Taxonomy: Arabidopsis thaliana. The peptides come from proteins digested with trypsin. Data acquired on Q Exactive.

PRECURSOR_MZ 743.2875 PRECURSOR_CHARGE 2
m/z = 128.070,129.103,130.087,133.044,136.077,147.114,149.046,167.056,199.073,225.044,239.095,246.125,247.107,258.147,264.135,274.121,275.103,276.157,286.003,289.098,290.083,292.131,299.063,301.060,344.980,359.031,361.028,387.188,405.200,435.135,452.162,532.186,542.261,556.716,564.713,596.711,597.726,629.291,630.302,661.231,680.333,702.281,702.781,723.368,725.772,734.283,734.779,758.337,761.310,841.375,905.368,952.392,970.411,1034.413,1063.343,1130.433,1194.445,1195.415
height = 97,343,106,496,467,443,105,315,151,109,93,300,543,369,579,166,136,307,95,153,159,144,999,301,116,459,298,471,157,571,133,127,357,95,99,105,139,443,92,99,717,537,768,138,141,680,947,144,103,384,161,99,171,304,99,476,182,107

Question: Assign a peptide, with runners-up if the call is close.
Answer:
1) QYC[+57.0215]EM[+15.9949]ESHEEK - 99%

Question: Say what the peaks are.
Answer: y1-H2O at 129.103, y1-NH3 at 130.087, imm(C(cam)) at 133.044, imm(Y) at 136.077, y1 at 147.114, y2-H2O at 258.147, a2 at 264.135, b2-H2O at 274.121, b2-NH3 at 275.103, y2 at 276.157, internal-C[+57.0215]E at 290.083, b2 at 292.131, y3-H2O at 387.188, y3 at 405.200, b3-NH3 at 435.135, b3 at 452.162, b8-H2O++ at 532.186, y4 at 542.261, b9-H2O++ at 596.711, y9++ at 597.726, y5 at 629.291, b10-H2O++ at 661.231, parent-H2O++ at 734.283, parent-NH3++ at 734.779, y6 at 758.337, y7-CH4SO at 841.375, y7 at 905.368, y8-CH4SO at 970.411, y8 at 1034.413, y9 at 1194.445

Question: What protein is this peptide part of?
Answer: Coatomer subunit delta (At5g05010, Q93Y22), residues 132 to 142 (other genes whose proteins hold it: 1).

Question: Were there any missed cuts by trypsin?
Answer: None.